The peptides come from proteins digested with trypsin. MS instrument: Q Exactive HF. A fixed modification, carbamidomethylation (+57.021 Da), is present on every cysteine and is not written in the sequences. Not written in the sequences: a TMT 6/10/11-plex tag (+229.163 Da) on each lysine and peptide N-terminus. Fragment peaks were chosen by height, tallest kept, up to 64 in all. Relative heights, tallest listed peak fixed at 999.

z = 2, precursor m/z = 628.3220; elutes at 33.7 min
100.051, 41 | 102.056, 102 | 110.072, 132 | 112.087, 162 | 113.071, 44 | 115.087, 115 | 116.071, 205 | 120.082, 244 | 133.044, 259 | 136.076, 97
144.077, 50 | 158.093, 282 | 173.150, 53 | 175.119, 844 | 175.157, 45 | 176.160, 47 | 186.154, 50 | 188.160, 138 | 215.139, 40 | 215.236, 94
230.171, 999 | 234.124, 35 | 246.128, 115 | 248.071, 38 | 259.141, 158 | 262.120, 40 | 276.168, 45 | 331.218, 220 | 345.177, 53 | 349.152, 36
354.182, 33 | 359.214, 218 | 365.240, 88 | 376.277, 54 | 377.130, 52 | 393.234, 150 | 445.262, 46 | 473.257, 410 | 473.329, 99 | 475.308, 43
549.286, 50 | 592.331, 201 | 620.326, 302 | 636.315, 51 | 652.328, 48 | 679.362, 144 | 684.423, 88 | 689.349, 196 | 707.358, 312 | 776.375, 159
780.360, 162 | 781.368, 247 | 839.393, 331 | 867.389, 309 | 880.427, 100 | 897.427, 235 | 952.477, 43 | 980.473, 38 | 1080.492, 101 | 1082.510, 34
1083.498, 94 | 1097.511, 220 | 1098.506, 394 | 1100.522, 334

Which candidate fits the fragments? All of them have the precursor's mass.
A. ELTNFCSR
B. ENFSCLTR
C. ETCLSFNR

Best fit: B

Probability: 99%
Identified fragments: 230.171 cleaved tag, 175.119 y1, 473.257 b2, 839.393 a5, 707.358 b4, 867.389 b5, 620.326 b3, 158.093 y1-NH3, 133.044 imm C(cam), 120.082 imm F, 897.427 y7, 331.218 a1, 359.214 b1, 592.331 a3, 689.349 b4-H2O, 112.087 imm R-NH3, 259.141 y2-NH3, 679.362 a4, 102.056 imm E, 636.315 y5, 549.286 y4, 445.262 a2, 276.168 y2, 952.477 a6, 262.120 int NF, 215.139 int LT, 980.473 b6, 248.071 int SC, 349.152 int NFS, 234.124 int NF-CO